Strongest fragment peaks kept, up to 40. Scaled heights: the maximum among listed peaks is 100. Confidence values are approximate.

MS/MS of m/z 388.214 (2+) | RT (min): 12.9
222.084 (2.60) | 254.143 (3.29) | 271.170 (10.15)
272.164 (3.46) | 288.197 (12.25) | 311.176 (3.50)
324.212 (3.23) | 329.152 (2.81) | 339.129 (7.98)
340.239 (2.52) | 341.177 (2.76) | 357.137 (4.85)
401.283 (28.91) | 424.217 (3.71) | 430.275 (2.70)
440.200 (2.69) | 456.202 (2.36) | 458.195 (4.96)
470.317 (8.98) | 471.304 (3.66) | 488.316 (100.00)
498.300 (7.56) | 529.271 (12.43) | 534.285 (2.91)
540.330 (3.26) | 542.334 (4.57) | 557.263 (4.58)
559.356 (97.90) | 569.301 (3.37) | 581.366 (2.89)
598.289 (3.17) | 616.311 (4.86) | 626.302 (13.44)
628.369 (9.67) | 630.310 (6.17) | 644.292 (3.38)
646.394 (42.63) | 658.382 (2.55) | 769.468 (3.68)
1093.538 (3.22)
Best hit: ESASLLR (99%)
PTMs: none
Elemental formula: C32H58N10O12
Calculated mass: 774.4236 Da
Bond coverage: 4 of 6
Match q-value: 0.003
Cleavage: one end was not made by the enzyme
Residues whose order the peaks leave open: L5-R7
Explained peaks: [(357.137, "b4-H2O+"), (401.283, "y3+"), (470.317, "y4-H2O+"), (488.316, "y4+"), (542.334, "y5-NH3+"), (559.356, "y5+"), (628.369, "y6-H2O+"), (646.394, "y6+")]

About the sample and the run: The biological source of the sample is Sus scrofa domesticus. Sample details: material: wound fluid from dressing; time: 24 hours post infection (day 1); extract: endogenous peptides (30 kDa filtrate). Digested with trypsin. Acquisition instrument: timsTOF HT.